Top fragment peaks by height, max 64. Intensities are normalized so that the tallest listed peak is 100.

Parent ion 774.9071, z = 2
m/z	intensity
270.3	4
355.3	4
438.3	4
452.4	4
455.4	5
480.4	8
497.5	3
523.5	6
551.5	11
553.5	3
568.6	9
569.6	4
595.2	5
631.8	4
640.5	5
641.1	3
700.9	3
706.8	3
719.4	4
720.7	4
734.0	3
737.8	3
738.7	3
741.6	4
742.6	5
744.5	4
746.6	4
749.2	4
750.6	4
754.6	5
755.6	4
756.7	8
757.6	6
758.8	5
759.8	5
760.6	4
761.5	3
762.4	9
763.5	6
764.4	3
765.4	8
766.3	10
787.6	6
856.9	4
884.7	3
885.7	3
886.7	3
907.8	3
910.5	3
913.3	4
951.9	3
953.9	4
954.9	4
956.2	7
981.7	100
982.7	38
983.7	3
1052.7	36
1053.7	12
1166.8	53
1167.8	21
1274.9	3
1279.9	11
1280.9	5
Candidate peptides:
#1 IGVINAPLW[+31.9898]YDAGK: probable, 90%
Mods: dioxidation on W9
Calculated monoisotopic mass: 1547.7984 Da
Matched intensity: 63%
Backbone bonds with an ion: 7 of 13
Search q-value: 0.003
Fragment matches: 480.4 -> b5-NH3 | 497.5 -> b5 | 551.5 -> b6-NH3 | 553.5 -> y5 | 568.6 -> b6 | 569.6 -> b6 13C | 640.5 -> y11^2 | 754.6 -> y6-NH3 | 766.3 -> precursor-H2O^2 | 884.7 -> y7 | 981.7 -> y8 | 982.7 -> y8 13C | 1052.7 -> y9 | 1053.7 -> y9 13C | 1166.8 -> y10 | 1167.8 -> y10 13C | 1274.9 -> b11 | 1279.9 -> y11 | 1280.9 -> y11 13C

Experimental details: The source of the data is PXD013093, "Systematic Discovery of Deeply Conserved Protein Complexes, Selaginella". The sample is from Selaginella moellendorffii. Recorded for this sample: run type: fraction series; material: green tissue; extract: native protein extract, size exclusion chromatography; fraction: SEC fraction 23. Peptides were generated by digestion with trypsin. The instrument was Orbitrap Fusion Lumos. Expect fragment mass errors of up to 0.5 m/z.